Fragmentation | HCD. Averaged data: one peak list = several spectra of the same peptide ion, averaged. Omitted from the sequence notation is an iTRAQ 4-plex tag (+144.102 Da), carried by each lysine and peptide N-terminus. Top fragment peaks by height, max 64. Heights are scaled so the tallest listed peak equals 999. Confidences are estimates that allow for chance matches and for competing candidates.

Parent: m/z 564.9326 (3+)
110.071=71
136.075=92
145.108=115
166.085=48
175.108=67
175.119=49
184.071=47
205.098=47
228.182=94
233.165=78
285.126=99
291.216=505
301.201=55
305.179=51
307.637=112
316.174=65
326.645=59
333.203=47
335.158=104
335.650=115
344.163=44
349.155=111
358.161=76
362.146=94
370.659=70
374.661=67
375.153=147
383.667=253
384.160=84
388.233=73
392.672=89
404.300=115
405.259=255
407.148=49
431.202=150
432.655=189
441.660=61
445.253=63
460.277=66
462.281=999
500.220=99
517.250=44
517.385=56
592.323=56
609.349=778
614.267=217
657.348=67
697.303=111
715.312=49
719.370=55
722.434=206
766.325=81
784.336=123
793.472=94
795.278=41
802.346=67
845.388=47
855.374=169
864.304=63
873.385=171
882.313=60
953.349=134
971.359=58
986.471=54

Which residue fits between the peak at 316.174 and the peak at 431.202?
A residue mass of 115.027, that of aspartate (D), matches the observed gap of 115.028.

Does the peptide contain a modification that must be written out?
Yes, phosphorylation on S5.

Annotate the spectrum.
462.281 y3, 609.349 y4, 291.216 y1, 405.259 y2, 614.267 b6-H3PO4, 722.434 y5, 873.385 b9-H3PO4, 431.202 b4, 953.349 b9-H2O, 145.108 cleaved tag, 500.220 b5-H3PO4, 793.472 y6, 388.233 y2-NH3, 802.346 b8-H3PO4, 316.174 b3, 445.253 y3-NH3, 882.313 b8-H2O, 971.359 b9, 592.323 y4-NH3, 986.471 b10-H3PO4, 305.179 y4^2+, 715.312 b7-H3PO4, 205.098 int(FG), 795.278 b7-H2O

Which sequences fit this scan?
GGGDS(+79.97)NTSALFGNK
Certainty: 99%
Also possible: -